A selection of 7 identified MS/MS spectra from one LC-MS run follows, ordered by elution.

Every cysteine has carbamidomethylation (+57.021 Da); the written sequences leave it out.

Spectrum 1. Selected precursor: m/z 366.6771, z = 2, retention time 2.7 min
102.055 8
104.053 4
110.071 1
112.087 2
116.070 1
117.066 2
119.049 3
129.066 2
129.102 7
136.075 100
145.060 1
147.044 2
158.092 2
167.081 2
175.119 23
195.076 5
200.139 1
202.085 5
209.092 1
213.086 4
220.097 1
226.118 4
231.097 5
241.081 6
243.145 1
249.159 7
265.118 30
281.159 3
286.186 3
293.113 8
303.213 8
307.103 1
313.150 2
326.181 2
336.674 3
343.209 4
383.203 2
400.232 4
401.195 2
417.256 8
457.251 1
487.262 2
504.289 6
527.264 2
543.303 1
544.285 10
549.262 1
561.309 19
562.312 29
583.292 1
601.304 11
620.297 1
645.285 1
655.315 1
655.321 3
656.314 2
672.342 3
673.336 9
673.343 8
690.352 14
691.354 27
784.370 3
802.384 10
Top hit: MGSNPAR
Conf.: probable, 90%
Modified residues: none
Formula: C28H49N11O10S
Mass error: +1.6 ppm
Share of listed intensity explained: 14%
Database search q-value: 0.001
Peak annotations:
  104.053 Imm-M
  112.087 Imm-R-17
  158.092 y1-17
  175.119 y1
  326.181 y3-17
  343.209 y3
  457.251 y4
  544.285 y5
  583.292 y6-18
  601.304 y6

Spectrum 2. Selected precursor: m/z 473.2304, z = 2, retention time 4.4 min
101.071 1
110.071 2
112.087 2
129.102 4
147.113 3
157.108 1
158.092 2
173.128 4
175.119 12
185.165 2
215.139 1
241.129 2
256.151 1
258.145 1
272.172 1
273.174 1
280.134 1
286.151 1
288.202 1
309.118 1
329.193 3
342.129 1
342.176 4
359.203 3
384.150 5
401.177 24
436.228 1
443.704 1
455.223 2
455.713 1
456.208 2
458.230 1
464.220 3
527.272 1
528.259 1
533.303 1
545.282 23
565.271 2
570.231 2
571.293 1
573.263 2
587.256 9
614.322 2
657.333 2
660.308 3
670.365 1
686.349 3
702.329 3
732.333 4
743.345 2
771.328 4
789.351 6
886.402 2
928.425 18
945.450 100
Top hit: REDWPSR
Conf.: confident, 99%
Modified residues: none
Formula: C40H60N14O13
Mass error: -0.2 ppm
Share of listed intensity explained: 70%
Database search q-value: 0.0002
Peak annotations:
  112.087 Imm-R-17
  157.108 y1-18
  158.092 y1-17
  175.119 y1
  286.151 b2
  342.176 y3-17
  359.203 y3
  384.150 b3-17
  401.177 b3
  464.220 p-18^2
  527.272 y4-18
  528.259 y4-17
  545.282 y4
  570.231 b4-17
  587.256 b4
  660.308 y5
  789.351 y6
  945.450 p

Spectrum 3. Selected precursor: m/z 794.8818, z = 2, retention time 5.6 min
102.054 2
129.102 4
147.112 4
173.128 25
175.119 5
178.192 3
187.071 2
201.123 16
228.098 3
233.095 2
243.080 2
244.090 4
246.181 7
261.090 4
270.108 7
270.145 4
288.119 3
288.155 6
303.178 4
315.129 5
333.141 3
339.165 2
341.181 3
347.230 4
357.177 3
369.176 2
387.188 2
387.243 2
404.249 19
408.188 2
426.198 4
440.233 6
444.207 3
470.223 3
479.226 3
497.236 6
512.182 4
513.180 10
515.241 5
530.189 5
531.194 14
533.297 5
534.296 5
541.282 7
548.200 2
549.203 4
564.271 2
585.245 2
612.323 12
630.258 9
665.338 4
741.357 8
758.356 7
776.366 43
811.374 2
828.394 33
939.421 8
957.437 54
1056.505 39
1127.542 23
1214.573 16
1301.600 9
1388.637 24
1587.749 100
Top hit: SLSSSAVESEATHQR
Conf.: confident, 99%
Modified residues: none
Formula: C63H105N21O27
Mass error: +0.1 ppm
Share of listed intensity explained: 52%
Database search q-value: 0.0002
Peak annotations:
  102.054 Imm-E
  173.128 a2
  175.119 y1
  201.123 b2
  270.108 internal SEA-18
  270.145 b3-18
  288.119 internal SEA
  288.155 b3
  303.178 y2
  333.141 internal SSSA
  357.177 b4-18
  387.188 internal SAVE
  440.233 y3
  444.207 b5-18
  479.226 y8^2
  515.241 b6-18
  541.282 y4
  564.271 y10^2
  612.323 y5
  741.357 y6
  811.374 y7-17
  828.394 y7
  939.421 y8-18
  957.437 y8
  1056.505 y9
  1127.542 y10
  1214.573 y11
  1301.600 y12
  1388.637 y13

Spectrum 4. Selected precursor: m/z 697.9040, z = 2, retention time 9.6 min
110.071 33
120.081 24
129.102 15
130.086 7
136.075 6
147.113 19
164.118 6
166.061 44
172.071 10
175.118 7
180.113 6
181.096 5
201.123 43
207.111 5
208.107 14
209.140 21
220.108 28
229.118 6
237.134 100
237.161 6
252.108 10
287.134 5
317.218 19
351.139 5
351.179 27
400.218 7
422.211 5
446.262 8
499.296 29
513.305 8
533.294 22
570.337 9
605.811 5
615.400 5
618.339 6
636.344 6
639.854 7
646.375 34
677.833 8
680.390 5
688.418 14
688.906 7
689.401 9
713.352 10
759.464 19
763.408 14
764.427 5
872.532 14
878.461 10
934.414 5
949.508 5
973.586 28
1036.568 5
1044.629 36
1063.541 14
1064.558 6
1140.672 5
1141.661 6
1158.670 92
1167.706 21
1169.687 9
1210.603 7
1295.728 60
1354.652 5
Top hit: VHNATLILSEGLK
Conf.: confident, 99%
Modified residues: none
Formula: C62H107N17O19
Mass error: +0.4 ppm
Share of listed intensity explained: 64%
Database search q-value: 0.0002
Peak annotations:
  110.071 Imm-H
  129.102 y1-18
  130.086 y1-17
  147.113 y1
  201.123 internal LS
  209.140 a2
  237.134 b2
  252.108 internal HN
  287.134 internal NAT
  317.218 y3
  351.179 b3
  400.218 internal NATL
  422.211 b4
  446.262 y4
  533.294 y5
  618.339 b6-18
  636.344 b6
  639.854 y12-17^2
  646.375 y6
  688.906 p-18^2
  689.401 p-17^2
  759.464 y7
  872.532 y8
  973.586 y9
  1044.629 y10
  1140.672 y11-18
  1141.661 y11-17
  1158.670 y11
  1295.728 y12

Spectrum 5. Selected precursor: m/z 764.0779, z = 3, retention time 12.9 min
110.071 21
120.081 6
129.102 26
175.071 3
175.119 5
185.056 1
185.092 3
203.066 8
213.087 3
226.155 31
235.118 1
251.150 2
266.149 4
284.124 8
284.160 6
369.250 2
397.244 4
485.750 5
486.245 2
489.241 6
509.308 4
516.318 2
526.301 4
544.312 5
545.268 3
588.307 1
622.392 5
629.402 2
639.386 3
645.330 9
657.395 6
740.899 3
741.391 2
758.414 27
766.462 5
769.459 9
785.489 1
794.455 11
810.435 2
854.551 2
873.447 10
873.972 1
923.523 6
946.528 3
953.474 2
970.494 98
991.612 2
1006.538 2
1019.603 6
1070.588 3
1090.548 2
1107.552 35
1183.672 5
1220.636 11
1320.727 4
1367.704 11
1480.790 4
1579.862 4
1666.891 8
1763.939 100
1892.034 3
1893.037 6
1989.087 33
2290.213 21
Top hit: DSVPKPSVLFLHPDLGVGGAER
Conf.: confident, 99%
Modified residues: none
Formula: C103H164N28O31
Mass error: +0.1 ppm
Share of listed intensity explained: 87%
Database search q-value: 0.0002
Peak annotations:
  110.071 Imm-H
  120.081 Imm-F
  175.071 a2
  175.119 y1
  185.056 b2-18
  185.092 internal PS
  203.066 b2
  213.087 internal PD
  226.155 internal PK
  235.118 internal HP
  251.150 internal LH
  266.149 internal SVP-18
  284.124 b3-18
  284.160 internal SVP
  397.244 internal PSVL
  485.750 y10^2
  489.241 y5
  509.308 internal PKPSV
  544.312 internal PSVLF
  588.307 y6
  622.392 internal PKPSVL
  645.330 y7
  657.395 internal PSVLFL
  740.899 y14^2
  741.391 y8-17
  758.414 y8
  810.435 b8
  873.447 y9
  923.523 b9
  946.528 y18^2
  953.474 y10-17
  970.494 y10
  1070.588 b10
  1107.552 y11
  1183.672 b11
  1220.636 y12
  1320.727 b12
  1367.704 y13
  1480.790 y14
  1579.862 y15
  1666.891 y16
  1763.939 y17
  1892.034 y18
  1893.037 y18 iso1
  1989.087 y19
  2290.213 p

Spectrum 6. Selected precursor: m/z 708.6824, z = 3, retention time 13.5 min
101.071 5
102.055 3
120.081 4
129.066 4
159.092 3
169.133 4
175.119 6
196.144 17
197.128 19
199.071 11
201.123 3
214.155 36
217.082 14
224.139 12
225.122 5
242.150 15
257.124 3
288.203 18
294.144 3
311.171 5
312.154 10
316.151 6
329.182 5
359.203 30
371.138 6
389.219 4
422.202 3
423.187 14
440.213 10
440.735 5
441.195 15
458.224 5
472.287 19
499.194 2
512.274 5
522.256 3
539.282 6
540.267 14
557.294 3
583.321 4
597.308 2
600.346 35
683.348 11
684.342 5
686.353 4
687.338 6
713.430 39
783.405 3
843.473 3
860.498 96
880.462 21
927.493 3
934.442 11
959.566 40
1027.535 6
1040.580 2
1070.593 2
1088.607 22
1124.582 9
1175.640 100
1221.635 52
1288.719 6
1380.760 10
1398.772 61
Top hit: EMQQWSIPPFPVSGHDIR
Conf.: confident, 99%
Modified residues: none
Formula: C96H142N26O27S
Mass error: -0.2 ppm
Share of listed intensity explained: 17%
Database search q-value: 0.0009
Peak annotations:
  101.071 Imm-Q
  102.055 a1
  120.081 Imm-F
  159.092 Imm-W
  175.119 y1
  288.203 y2
  371.138 b3-18
  440.735 y8^2
  499.194 b4-18
  597.308 y5
  684.342 y6
  783.405 y7
  880.462 y8
  1027.535 y9
  1124.582 y10
  1221.635 y11
Probably co-isolated: QLSEVFIQLPSR/2 at m/z 708.90, with b2 242.150, b3 329.182, y3 359.203, b4 458.224, y4 472.287, b5 557.294, y5 600.346, y6 713.430, y7 860.498, y8 959.566, y9 1088.607, y10 1175.640, y11 1288.719

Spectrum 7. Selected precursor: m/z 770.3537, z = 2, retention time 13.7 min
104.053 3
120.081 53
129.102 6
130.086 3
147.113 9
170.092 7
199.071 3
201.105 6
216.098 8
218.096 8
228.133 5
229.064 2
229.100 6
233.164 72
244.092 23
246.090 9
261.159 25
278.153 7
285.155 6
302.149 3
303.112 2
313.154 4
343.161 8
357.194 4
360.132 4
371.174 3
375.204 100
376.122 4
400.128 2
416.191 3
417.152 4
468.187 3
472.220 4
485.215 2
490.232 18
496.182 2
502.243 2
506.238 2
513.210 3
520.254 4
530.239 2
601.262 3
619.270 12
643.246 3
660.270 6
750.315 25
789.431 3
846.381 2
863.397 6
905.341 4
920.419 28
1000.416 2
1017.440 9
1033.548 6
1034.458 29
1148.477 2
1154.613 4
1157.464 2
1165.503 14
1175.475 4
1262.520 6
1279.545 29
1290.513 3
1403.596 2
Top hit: FINMNGLMEDPMK
Conf.: confident, 99%
Modified residues: none
Formula: C66H106N16O20S3
Mass error: -0.2 ppm
Share of listed intensity explained: 80%
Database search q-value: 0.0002
Peak annotations:
  104.053 Imm-M
  120.081 Imm-F
  129.102 y1-18
  130.086 y1-17
  147.113 y1
  201.105 internal PM-28
  218.096 internal NM-28
  228.133 internal IN
  229.100 internal PM
  233.164 a2
  246.090 internal NM
  261.159 b2
  278.153 y2
  285.155 internal NGL
  303.112 internal MNG
  357.194 b3-18
  360.132 internal NMN
  375.204 b3
  417.152 internal NMNG
  472.220 y4-18
  490.232 y4
  506.238 b4
  601.262 y5-18
  619.270 y5
  750.315 y6
  863.397 y7
  920.419 y8
  1017.440 y9-17
  1034.458 y9
  1148.477 b10-17
  1165.503 b10
  1262.520 y11-17
  1279.545 y11

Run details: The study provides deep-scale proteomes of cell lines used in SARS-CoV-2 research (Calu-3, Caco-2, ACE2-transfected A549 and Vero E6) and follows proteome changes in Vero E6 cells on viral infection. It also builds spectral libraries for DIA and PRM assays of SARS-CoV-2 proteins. Proteolysis was carried out with trypsin. Instrument = Orbitrap Fusion Lumos.